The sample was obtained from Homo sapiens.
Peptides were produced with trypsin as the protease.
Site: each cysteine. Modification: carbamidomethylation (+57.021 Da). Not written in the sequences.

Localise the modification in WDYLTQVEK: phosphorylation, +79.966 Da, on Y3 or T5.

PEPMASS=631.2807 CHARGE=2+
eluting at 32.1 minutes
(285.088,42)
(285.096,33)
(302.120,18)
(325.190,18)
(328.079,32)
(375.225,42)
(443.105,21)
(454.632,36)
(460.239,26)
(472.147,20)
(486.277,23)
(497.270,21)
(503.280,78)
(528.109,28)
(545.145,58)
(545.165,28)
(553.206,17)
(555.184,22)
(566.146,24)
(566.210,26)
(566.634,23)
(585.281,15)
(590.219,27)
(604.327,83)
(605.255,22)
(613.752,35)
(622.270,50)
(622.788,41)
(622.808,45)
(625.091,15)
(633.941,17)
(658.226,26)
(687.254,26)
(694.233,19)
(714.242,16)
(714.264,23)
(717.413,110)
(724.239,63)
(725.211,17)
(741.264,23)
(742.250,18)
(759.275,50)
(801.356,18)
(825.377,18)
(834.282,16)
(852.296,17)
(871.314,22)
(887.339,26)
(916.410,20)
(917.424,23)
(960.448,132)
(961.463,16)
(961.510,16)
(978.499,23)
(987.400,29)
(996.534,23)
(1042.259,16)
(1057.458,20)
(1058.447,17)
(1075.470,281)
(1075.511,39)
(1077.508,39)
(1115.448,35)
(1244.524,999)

The modification is placed on Y3, which gives WDY[Phospho]LTQVEK. Evidence: b_3 at 545.145, y_5 at 604.327 and y_6 at 717.413. Fits Y3. Does not fit T5.

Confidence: confident
Annotated peaks:
m/z 1075.47: y_8
m/z 960.45: y_7
m/z 717.41: y_6
m/z 604.33: y_5
m/z 503.28: y_4
m/z 545.15: b_3
m/z 759.28: b_5
m/z 622.27: p-H2O^2
m/z 375.23: y_3
m/z 1115.45: b_8
m/z 658.23: b_4
m/z 887.34: b_6
m/z 741.26: b_5-H2O
m/z 472.15: DY[Phospho]L internal
m/z 1057.46: y_8-H2O
m/z 1058.45: y_8-NH3